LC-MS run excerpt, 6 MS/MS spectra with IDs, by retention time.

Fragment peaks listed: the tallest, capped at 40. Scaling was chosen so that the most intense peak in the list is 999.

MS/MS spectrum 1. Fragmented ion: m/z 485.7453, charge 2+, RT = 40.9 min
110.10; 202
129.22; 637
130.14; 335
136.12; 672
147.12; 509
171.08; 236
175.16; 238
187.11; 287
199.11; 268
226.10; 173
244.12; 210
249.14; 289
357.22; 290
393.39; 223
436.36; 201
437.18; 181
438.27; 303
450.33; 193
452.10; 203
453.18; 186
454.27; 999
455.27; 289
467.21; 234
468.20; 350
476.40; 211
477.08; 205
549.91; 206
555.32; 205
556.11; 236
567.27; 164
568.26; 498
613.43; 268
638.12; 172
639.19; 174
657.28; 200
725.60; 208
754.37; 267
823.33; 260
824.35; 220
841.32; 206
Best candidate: ESGENPPLK (99%)
Share of listed intensity explained: 29%
Order taken from the database: G3-E4, P7-L8
What each peak is:
* 147.12 = y1 +K
* 357.22 = y3 +PL
* 454.27 = y4 +P
* 568.26 = y5 +N
* 754.37 = y7 +GE
* 841.32 = y8 +S
* 199.11 = b2-H2O
* 455.27 = y4 13C

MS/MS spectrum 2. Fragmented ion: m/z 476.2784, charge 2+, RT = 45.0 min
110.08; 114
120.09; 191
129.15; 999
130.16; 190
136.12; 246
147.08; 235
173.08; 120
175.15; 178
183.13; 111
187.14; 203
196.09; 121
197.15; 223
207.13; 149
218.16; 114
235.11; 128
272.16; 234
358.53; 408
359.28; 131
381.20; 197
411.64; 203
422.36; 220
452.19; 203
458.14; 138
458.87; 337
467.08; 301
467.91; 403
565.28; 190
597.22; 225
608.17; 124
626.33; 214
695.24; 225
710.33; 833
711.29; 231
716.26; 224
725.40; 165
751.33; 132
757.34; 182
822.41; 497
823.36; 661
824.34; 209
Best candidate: KIITDYAK (99%)
Share of listed intensity explained: 42%
Order taken from the database: T4-D5
What each peak is:
* 147.08 = y1 +K
* 218.16 = y2 +A
* 381.20 = y3 +Y
* 597.22 = y5 +TD
* 710.33 = y6 +I
* 823.36 = y7 +I
* 129.15 = y1-H2O
* 467.08 = parent-H2O(2+)
* 136.12 = Y immonium
* 711.29 = y6 13C
* 824.34 = y7 13C

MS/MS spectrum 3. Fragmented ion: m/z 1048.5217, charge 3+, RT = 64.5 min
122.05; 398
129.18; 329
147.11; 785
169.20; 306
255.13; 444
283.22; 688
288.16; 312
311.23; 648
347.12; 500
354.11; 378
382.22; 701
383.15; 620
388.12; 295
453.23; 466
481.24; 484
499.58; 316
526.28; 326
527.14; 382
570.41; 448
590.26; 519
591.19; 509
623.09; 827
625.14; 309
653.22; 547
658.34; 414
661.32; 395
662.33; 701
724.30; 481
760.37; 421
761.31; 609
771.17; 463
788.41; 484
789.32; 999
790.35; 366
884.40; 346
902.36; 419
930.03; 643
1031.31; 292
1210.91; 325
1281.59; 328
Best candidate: GGPVVATAASTAGGTSPVSSSSAASSPSSGRAPGAAK (90%)
Share of listed intensity explained: 26%
Order taken from the database: G1-V4, V5-A6, S10-S16, P17-S19, S20-A36
What each peak is:
* 147.11 = y1 +K
* 788.41 = y18(2+)
* 526.28 = y18(3+)
* 930.03 = y21(2+) +PVS
* 1210.91 = y28(2+)
* 1281.59 = y30(2+) +AA
* 311.23 = b4
* 481.24 = b6 +VA
* 653.22 = b8 +TA
* 724.30 = b9 +A

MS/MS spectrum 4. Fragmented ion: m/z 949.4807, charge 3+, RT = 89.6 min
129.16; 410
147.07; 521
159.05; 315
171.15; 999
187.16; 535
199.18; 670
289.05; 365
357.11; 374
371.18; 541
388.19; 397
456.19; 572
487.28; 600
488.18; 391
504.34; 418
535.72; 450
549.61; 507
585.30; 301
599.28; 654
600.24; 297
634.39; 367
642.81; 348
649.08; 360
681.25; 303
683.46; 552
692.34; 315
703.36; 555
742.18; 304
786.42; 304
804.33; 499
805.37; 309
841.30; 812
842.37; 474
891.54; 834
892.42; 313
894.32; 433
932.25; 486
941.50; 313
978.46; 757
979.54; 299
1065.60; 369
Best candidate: VVEC(cam)KPQPC(cam)VVSVEGLSSSTTDVQLK (99%)
Share of listed intensity explained: 54%
Order taken from the database: E3-P6, P8-V11, E14-L16, T21-D22, Q24-L25
What each peak is:
* 147.07 = y1 +K
* 388.19 = y3 +QL
* 487.28 = y4 +V
* 703.36 = y6 +TD
* 804.33 = y7 +T
* 978.46 = y9 +SS
* 1065.60 = y10 +S
* 199.18 = b2 +VV
* 357.11 = b6(2+)
* 841.30 = b7 +Q
* 649.08 = b11(2+)
* 692.34 = b12(2+) +S
* 742.18 = b13(2+) +V
* 171.15 = a2
* 599.28 = b10(2+) or b5-NH3
* 891.54 = b16(2+) or y8
* 805.37 = y7 13C
* 842.37 = b7 13C
* 979.54 = y9 13C

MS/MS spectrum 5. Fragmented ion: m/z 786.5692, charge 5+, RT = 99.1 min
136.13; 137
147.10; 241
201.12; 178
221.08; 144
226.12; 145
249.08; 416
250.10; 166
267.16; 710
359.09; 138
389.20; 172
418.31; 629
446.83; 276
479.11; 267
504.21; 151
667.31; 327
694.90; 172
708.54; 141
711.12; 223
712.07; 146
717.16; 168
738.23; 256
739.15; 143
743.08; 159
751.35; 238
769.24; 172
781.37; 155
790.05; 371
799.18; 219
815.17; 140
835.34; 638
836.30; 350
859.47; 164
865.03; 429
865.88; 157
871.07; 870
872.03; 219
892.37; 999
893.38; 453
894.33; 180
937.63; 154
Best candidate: EHPDPGSKDPEEDYPKFGLLDQDLSNIGPAYDNQK (90%)
Share of listed intensity explained: 65%
Order taken from the database: E1-H2, P3-D4, P5-L20, D21-S25, N26-I27, N33-Q34
What each peak is:
* 147.10 = y1 +K
* 389.20 = y3 +NQ
* 504.21 = y4 +D
* 667.31 = y5 +Y
* 738.23 = y6 +A
* 835.34 = y7 +P
* 418.31 = y7(2+)
* 892.37 = y8 +G
* 446.83 = y8(2+)
* 267.16 = b2 +EH
* 479.11 = b4 +PD
* 751.35 = b20(3+)
* 937.63 = b25(3+)
* 249.08 = b2-H2O
* 871.07 = y23(3+) or b23(3+)
* 136.13 = Y immonium
* 739.15 = y6 13C
* 836.30 = y7 13C
* 893.38 = y8 13C

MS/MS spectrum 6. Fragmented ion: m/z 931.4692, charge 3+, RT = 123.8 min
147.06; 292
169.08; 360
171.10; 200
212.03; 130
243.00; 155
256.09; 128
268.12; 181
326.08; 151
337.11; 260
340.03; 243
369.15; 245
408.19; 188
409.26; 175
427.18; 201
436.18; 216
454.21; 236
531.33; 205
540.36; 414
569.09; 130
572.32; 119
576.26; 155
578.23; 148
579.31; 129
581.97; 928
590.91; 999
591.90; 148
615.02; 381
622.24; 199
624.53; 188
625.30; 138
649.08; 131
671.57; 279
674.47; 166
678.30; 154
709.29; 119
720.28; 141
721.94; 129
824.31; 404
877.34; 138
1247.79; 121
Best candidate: (ac)-AEPAPAVWPSAPDLTPAPGTPSEAAPPR (90%)
Share of listed intensity explained: 24%
Order taken from the database: A1-E2, A4-V7, W8-T15, P16-A17, P18-T20, P21-E23, P26-R28
What each peak is:
* 369.15 = y3 +PPR
* 256.09 = y5(2+) +AA
* 824.31 = y8 +PSE
* 540.36 = y11(2+) +PGT
* 624.53 = y13(2+) +PA
* 243.00 = b2 +(ac)-AE
* 340.03 = b3 +P
* 678.30 = b7
* 622.24 = y6-H2O
* 709.29 = y7-H2O

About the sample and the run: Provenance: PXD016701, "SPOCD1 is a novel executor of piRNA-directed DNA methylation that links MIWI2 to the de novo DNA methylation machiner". Organism: Mus musculus. The study asks how the piRNA-guided protein MIWI2 directs de novo DNA methylation of young transposable elements in male foetal germ cells. Anti-HA affinity purifications from foetal testes of mice carrying HA-tagged SPOCD1 were compared with the same purification from wild-type testes to find SPOCD1-associated proteins, with lysates treated with benzonase. Sample conditions: material: foetal testis; time: embryonic day 16.5; genotype: Spocd1 HA-tagged (Spocd1HA/+); treatment: benzonase; extract: anti-HA immunoprecipitation. Proteins were cut into peptides with trypsin. Acquisition details: instrument Orbitrap Fusion Lumos, fragmentation HCD. Fragment m/z values are accurate only to about 0.5.